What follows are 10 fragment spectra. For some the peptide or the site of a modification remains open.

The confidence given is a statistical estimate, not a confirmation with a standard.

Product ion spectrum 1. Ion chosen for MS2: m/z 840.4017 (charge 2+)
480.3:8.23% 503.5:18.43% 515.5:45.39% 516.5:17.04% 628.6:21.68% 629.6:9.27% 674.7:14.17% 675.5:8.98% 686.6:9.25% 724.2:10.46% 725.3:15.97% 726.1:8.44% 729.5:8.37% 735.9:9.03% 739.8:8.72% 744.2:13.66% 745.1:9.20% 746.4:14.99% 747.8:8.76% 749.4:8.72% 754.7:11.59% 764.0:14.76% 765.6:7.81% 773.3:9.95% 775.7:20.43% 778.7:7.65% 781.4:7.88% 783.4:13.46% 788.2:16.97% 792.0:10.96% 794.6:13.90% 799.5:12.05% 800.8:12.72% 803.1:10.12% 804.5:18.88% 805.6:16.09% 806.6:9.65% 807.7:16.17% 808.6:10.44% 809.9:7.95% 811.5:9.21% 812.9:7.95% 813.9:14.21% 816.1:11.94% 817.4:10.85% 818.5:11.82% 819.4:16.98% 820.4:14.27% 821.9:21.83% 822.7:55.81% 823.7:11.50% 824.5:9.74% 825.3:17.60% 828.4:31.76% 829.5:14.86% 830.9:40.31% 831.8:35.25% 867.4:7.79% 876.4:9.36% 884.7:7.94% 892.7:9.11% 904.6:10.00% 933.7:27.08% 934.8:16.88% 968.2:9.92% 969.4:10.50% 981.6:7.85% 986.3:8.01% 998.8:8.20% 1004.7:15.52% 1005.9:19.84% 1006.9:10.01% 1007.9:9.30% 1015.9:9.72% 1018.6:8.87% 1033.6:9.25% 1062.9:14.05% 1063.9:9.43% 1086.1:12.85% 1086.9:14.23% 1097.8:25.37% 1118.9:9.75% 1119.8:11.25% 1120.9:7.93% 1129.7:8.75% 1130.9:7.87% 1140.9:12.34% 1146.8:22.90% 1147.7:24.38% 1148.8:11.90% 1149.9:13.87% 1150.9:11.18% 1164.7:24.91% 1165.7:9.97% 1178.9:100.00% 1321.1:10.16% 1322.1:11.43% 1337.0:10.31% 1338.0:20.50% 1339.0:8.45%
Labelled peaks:
515.5: y5
628.6: y6
775.7: y7
933.7: y9
1062.9: y10
1149.9: y11
746.4: b8
1033.6: b11-H2O
830.9: parent-H2O++
516.5: y5 isotope
629.6: y6 isotope
934.8: y9 isotope
1063.9: y10 isotope
1150.9: y11 isotope
Proposed peptides:
1. GDGEGNSEGTFLPSLAK isolated at M+1 - 99%

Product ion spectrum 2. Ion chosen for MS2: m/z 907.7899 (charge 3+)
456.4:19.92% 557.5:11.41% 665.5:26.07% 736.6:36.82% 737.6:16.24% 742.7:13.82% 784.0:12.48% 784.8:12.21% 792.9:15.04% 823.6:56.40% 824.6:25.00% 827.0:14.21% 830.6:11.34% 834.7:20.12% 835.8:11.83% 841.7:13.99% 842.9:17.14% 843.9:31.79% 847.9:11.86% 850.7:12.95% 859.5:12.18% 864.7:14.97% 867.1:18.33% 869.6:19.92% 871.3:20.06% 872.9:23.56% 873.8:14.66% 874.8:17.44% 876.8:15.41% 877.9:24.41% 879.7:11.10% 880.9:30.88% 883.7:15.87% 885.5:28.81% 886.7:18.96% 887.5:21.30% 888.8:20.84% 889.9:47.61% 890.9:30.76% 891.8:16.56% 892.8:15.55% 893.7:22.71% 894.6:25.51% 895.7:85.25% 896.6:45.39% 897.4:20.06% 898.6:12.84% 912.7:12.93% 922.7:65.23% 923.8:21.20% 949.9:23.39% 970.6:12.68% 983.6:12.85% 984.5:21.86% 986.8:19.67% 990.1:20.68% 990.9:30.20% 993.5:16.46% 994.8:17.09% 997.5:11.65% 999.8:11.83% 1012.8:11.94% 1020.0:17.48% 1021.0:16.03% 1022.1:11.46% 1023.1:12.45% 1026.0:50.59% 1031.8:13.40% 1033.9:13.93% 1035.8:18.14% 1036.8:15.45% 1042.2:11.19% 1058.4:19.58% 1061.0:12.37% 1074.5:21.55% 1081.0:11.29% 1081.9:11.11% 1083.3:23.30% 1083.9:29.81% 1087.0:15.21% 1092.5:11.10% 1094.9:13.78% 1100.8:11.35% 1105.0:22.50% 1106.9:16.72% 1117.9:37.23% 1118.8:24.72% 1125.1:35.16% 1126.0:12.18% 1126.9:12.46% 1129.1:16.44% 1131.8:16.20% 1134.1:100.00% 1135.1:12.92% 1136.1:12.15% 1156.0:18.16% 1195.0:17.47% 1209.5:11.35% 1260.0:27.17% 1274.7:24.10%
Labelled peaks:
665.5: y5
736.6: y6
823.6: y7
922.7: y8
1035.8: y9
1106.9: y10
990.9: y18++
1026.0: y19++
912.7: b10
843.9: b17++
894.6: b10-H2O
895.7: b10-NH3
737.6: y6 isotope
824.6: y7 isotope
896.6: b10-NH3 isotope
923.8: y8 isotope
Proposed peptides:
1. VDANLSAAGLPQTN(deam)FDAIVSADVFER - 65%

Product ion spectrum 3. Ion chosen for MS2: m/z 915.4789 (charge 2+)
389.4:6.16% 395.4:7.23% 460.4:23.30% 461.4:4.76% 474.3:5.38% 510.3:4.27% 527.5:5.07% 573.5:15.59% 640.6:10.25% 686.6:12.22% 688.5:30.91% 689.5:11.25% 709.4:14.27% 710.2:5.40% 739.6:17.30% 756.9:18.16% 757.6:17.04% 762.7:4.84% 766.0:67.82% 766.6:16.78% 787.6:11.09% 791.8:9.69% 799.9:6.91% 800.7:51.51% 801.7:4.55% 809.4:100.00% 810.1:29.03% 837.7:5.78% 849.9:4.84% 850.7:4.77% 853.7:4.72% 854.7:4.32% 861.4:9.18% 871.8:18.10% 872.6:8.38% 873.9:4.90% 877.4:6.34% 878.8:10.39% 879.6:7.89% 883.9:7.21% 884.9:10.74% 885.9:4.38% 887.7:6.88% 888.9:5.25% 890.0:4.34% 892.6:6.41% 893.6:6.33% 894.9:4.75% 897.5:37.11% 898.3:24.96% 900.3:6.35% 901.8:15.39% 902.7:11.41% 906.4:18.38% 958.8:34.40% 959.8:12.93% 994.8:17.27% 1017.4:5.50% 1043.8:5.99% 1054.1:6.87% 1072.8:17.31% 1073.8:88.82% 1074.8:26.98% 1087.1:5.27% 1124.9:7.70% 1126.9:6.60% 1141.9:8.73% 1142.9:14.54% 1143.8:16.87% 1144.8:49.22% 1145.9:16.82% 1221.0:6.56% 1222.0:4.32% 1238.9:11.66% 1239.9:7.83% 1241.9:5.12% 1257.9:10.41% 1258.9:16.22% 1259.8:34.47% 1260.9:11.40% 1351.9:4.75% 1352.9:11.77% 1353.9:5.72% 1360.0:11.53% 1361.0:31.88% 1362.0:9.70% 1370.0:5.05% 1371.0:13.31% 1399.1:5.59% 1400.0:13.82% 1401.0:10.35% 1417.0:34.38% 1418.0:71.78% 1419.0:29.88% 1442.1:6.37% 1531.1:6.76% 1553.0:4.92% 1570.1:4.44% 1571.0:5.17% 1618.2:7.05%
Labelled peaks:
389.4: y3
460.4: y4
573.5: y5
688.5: y6
787.6: y7
901.8: y8
958.8: y9
1073.8: y10
1144.8: y11
1259.8: y12
1361.0: y13
1418.0: y14
1531.1: y15
766.0: y15++
809.4: y16++
686.6: b7
757.6: b8
872.6: b9
1043.8: b11
1142.9: b12
1257.9: b13
1371.0: b14
1442.1: b15
1571.0: b16
1126.9: y11-H2O
1241.9: y12-H2O
800.7: y16-H2O++
395.4: b4-H2O
739.6: b8-H2O
1124.9: b12-H2O
1352.9: b14-H2O
1553.0: b16-H2O
461.4: y4 isotope
689.5: y6 isotope
902.7: y8 isotope
959.8: y9 isotope
1074.8: y10 isotope
1145.9: y11 isotope
1260.9: y12 isotope
1362.0: y13 isotope
1419.0: y14 isotope
Proposed peptides:
1. IVSIGTDAN(deam)GNVDIAELK - 80%
2. IVSIGTDANGN(deam)VDIAELK - 15%
These differ only in where the modification sits.

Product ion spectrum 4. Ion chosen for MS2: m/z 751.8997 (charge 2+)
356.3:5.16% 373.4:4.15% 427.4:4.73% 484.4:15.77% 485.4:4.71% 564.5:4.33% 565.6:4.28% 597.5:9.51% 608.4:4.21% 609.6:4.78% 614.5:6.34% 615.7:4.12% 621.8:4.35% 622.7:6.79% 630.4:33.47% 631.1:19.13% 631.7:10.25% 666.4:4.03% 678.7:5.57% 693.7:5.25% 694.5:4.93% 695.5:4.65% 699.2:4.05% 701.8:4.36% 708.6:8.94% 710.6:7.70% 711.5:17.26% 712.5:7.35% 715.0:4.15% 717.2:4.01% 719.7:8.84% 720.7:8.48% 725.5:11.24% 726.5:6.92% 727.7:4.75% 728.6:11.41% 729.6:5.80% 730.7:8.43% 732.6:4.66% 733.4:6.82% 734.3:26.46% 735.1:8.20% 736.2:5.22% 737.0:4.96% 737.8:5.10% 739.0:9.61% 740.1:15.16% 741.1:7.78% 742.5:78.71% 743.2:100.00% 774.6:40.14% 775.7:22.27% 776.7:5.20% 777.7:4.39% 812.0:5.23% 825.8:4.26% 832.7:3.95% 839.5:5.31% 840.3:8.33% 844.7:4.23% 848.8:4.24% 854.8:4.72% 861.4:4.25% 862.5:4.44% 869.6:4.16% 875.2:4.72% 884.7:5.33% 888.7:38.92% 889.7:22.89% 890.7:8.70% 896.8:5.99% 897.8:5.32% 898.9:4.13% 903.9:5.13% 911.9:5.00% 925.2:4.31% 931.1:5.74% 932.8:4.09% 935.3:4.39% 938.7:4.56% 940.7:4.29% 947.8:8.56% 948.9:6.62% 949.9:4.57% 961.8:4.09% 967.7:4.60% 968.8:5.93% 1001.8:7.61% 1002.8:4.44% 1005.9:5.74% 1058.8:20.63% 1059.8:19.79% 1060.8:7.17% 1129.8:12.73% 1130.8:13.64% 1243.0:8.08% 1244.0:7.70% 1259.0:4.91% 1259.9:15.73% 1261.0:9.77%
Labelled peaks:
564.5: y4
774.6: y6
888.7: y7
1001.8: y8
1058.8: y9
1129.8: y10
1243.0: y11
373.4: b3
614.5: b6
728.6: b7
938.7: b9
356.3: b3-NH3
427.4: b4-NH3
484.4: b5-NH3
597.5: b6-NH3
710.6: b7-H2O
711.5: b7-NH3
742.5: parent-H2O++
485.4: b5-NH3 isotope
712.5: b7-NH3 isotope
729.6: b7 isotope
775.7: y6 isotope
889.7: y7 isotope
1002.8: y8 isotope
1244.0: y11 isotope
Proposed peptides:
1. QMLAGLNPLM(ox)IER isolated at M+1 - 99%

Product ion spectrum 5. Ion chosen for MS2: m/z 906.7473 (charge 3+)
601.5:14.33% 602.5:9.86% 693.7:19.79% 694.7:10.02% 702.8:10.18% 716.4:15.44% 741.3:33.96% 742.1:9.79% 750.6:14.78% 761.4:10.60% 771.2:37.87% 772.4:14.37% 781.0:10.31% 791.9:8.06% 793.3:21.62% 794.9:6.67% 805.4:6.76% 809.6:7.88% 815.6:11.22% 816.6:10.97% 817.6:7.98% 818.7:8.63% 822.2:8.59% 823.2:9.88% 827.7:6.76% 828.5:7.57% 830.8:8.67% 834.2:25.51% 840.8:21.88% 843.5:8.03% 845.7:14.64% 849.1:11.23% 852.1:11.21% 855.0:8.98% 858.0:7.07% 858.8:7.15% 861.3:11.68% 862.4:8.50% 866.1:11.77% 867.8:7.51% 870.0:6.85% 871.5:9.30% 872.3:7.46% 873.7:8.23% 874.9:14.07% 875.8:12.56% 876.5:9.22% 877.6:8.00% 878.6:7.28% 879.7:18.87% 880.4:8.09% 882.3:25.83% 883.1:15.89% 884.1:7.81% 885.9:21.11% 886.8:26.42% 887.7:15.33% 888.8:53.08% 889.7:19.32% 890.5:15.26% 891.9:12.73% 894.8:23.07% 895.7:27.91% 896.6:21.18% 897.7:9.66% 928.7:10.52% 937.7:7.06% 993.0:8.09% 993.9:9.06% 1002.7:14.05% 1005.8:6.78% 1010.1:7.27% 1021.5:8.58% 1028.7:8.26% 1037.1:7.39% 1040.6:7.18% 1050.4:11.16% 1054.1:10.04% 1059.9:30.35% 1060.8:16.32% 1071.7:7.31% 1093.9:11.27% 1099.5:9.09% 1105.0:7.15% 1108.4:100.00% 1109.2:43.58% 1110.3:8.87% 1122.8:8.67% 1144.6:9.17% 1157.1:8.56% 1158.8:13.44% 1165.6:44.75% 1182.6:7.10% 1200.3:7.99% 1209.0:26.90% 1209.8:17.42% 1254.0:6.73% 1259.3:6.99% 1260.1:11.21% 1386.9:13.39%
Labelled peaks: none
Proposed peptides: no confident match

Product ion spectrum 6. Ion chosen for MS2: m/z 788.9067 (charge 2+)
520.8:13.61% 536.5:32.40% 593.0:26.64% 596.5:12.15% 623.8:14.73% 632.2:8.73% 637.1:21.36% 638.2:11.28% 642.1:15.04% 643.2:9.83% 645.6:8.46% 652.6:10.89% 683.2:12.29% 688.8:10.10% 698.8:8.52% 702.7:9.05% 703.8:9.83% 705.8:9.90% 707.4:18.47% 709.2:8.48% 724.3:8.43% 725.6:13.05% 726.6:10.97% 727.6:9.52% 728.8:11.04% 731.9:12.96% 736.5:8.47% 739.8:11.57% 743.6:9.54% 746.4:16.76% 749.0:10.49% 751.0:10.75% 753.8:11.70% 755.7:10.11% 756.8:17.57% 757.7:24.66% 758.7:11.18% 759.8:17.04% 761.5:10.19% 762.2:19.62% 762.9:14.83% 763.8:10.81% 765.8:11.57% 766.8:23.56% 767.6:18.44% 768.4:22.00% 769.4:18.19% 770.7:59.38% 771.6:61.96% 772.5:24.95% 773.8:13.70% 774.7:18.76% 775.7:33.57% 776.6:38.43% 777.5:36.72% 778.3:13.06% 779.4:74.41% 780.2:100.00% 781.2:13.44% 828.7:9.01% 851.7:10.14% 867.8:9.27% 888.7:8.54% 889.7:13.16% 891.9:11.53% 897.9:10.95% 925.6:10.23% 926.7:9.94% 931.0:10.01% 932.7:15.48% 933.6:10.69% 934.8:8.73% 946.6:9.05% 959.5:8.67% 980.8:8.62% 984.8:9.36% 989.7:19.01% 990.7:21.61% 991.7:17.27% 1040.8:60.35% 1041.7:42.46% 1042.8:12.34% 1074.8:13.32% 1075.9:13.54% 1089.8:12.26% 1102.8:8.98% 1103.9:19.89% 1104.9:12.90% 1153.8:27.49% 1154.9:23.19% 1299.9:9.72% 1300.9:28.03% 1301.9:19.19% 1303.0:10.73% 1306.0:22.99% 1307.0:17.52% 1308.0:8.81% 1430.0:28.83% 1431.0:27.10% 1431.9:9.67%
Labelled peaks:
536.5: y4
851.7: y7
980.8: y8
1306.0: y11
596.5: b5
725.6: b6
925.6: b8
1040.8: b9
1153.8: b10
1300.9: b11
1430.0: b12
779.4: parent-H2O++
1041.7: b9 isotope
1154.9: b10 isotope
1301.9: b11 isotope
1307.0: y11 isotope
1431.0: b12 isotope
Proposed peptides:
1. NRPVEESLDLFEK isolated at M+1 - 95%

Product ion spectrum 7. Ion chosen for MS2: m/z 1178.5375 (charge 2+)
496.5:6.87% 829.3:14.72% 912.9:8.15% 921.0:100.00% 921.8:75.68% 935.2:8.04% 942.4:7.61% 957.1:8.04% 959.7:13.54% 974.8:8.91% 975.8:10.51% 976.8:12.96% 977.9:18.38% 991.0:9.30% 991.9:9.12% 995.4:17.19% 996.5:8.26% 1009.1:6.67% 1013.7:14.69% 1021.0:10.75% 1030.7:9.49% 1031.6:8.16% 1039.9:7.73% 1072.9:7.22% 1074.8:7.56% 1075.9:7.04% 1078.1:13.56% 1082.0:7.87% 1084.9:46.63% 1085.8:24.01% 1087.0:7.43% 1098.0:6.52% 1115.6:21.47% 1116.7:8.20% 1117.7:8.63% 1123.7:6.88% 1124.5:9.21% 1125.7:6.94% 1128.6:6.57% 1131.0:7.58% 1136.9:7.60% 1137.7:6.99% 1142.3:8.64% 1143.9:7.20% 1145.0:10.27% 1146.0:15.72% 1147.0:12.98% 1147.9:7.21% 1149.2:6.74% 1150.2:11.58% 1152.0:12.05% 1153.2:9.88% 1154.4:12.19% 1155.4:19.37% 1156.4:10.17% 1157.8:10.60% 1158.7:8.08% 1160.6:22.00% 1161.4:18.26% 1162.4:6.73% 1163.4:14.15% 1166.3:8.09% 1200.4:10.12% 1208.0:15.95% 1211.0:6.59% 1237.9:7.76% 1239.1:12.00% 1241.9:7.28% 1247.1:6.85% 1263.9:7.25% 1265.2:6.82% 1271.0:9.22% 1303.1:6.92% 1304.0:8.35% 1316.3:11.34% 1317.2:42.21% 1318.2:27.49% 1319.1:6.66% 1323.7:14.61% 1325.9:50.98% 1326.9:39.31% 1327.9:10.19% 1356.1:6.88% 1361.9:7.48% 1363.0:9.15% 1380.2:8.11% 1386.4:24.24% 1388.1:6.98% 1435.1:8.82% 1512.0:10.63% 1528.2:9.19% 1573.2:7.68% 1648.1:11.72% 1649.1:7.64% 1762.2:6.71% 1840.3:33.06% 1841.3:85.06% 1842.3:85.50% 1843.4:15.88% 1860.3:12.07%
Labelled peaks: none
Proposed peptides: no peptide assigned

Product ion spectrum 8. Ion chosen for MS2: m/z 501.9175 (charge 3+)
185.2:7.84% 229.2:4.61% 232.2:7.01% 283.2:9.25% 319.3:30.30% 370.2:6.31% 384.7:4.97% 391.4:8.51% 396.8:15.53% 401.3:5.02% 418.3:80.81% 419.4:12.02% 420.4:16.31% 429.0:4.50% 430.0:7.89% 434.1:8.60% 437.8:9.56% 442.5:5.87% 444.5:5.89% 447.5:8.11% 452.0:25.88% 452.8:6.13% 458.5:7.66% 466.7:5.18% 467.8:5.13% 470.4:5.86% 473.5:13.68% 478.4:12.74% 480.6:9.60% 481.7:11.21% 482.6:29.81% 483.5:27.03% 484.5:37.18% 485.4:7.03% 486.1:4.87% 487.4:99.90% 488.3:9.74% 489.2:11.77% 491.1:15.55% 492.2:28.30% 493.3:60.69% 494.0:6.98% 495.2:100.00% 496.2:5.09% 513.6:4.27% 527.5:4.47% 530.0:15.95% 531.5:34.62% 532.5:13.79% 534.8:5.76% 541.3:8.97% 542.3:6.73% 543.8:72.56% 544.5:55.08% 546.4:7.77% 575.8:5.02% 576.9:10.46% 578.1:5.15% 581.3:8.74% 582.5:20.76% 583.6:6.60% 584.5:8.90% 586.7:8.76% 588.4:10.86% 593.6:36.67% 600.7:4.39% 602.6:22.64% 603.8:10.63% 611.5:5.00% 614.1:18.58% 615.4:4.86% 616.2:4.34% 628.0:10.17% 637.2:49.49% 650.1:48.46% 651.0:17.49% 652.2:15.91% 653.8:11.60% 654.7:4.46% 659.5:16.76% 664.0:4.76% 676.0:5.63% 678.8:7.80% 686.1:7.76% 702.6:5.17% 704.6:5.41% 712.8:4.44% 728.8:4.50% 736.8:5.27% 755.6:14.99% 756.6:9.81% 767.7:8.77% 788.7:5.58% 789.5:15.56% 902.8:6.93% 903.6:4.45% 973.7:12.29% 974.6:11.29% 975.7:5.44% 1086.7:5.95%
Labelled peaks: none
Proposed peptides: none found

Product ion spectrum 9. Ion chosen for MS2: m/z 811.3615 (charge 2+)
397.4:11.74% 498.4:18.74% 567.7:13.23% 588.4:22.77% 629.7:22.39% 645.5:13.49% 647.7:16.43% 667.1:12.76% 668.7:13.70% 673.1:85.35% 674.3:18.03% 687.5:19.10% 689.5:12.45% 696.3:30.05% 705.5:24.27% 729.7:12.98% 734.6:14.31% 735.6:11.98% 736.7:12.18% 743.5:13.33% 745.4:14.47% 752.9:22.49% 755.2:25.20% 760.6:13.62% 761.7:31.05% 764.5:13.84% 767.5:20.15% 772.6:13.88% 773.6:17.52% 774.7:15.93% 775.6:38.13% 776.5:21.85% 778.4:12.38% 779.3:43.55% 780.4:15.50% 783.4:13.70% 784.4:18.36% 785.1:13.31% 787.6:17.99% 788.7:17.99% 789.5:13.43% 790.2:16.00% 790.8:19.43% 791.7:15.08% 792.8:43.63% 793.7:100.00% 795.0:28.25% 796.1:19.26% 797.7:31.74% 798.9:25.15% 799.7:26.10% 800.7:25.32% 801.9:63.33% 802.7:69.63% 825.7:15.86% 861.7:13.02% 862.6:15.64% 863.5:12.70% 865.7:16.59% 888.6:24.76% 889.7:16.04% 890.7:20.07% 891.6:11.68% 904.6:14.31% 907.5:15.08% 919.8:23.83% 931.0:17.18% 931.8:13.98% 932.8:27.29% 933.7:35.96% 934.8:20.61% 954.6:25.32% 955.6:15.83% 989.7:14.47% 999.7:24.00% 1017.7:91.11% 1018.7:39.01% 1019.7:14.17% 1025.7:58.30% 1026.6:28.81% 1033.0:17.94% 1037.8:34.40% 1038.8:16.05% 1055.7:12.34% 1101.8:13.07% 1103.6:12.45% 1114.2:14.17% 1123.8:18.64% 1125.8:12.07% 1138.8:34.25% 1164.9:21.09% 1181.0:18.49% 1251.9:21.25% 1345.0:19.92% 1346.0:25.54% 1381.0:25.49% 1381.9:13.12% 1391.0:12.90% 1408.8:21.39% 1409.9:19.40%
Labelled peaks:
397.4: y3
498.4: y4
645.5: y5
1017.7: y8
761.7: y12++
801.9: parent-H2O++
802.7: parent-NH3++
1018.7: y8 isotope
Proposed peptides:
1. VLDEM(ox)EDQFTSYK isolated at M+1 - 99%

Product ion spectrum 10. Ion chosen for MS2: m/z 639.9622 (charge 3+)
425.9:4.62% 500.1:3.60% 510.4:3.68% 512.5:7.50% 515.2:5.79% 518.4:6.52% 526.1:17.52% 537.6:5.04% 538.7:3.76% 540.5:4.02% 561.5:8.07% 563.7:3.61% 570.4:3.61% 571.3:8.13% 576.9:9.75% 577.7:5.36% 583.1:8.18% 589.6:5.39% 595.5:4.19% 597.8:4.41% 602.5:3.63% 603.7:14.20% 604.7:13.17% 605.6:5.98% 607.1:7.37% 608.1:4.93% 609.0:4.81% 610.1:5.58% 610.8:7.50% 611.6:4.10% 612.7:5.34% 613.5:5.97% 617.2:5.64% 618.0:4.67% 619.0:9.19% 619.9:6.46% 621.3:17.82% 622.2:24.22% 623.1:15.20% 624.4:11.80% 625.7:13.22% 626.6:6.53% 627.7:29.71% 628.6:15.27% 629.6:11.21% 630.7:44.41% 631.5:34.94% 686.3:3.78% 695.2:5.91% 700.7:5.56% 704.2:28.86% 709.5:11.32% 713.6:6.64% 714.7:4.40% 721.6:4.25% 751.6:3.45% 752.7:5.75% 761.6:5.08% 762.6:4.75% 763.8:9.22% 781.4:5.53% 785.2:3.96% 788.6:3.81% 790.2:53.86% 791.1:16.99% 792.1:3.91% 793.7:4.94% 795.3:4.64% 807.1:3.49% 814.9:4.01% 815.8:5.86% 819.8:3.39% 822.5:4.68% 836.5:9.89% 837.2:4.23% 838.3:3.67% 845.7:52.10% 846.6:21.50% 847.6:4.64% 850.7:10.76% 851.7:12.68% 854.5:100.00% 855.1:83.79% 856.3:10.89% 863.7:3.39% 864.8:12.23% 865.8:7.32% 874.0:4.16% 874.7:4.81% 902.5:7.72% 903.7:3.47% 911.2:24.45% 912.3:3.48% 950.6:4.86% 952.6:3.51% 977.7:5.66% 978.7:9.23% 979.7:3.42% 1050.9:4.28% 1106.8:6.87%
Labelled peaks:
704.2: y13++
790.2: y15++
854.5: y16++
911.2: y17++
603.7: b12++
Proposed peptides:
1. PIEGDWNGAGAHTNYSTK - 99%

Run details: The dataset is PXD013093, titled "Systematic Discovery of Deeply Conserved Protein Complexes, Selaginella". The biological material was derived from Selaginella moellendorffii. Proteolysis: trypsin. Measurements were performed with Orbitrap Fusion Lumos as the instrument. Fragment tolerance: 0.5 m/z.